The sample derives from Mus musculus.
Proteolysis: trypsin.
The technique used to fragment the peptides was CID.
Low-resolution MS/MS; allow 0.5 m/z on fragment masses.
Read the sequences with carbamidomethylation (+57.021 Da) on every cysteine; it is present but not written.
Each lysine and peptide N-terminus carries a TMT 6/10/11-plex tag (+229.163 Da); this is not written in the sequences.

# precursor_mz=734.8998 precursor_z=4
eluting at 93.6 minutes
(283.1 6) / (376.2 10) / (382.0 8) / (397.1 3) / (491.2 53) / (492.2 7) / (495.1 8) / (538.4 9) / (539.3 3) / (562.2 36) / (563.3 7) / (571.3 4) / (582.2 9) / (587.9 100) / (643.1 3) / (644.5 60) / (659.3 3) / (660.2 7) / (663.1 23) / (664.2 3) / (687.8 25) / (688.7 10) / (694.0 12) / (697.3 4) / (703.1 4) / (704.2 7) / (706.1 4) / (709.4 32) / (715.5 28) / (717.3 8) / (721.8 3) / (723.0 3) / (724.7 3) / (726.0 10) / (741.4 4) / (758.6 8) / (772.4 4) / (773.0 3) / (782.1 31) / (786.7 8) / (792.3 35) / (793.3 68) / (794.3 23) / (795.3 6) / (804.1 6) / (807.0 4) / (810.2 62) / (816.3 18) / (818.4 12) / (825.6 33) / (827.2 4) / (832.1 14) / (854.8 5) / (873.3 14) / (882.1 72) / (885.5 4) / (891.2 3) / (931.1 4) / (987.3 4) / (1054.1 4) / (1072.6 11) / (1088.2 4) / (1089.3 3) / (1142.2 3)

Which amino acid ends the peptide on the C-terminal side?
Lysine (K)

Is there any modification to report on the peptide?
No.

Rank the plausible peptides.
{"FFVAVPGQVISPQSSSGGADLTADK": "secure, 99%"}

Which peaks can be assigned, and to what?
376.2 -> y1 | 491.2 -> y2 | 562.2 -> y3 | 663.1 -> y4 | 891.2 -> y6 | 582.2 -> y10^2+ | 782.1 -> y14^2+ | 825.6 -> y15^2+ | 882.1 -> y16^2+ | 1072.6 -> y20^2+ | 793.3 -> b5 | 587.9 -> b9^2+ | 644.5 -> b10^2+ | 687.8 -> b11^2+ | 816.3 -> y15-H2O^2+ | 492.2 -> y2 M+1 | 563.3 -> y3 M+1 | 664.2 -> y4 M+1 | 794.3 -> b5 M+1

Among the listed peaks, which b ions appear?
b5, b9, b10 and b11.

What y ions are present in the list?
y1, y2, y3, y4, y6, y10, y14, y15, y16 and y20.

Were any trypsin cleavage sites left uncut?
It has none.

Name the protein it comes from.
C-Jun-amino-terminal kinase-interacting protein 4 (Spag9, Q58A65), residues 1228 to 1252.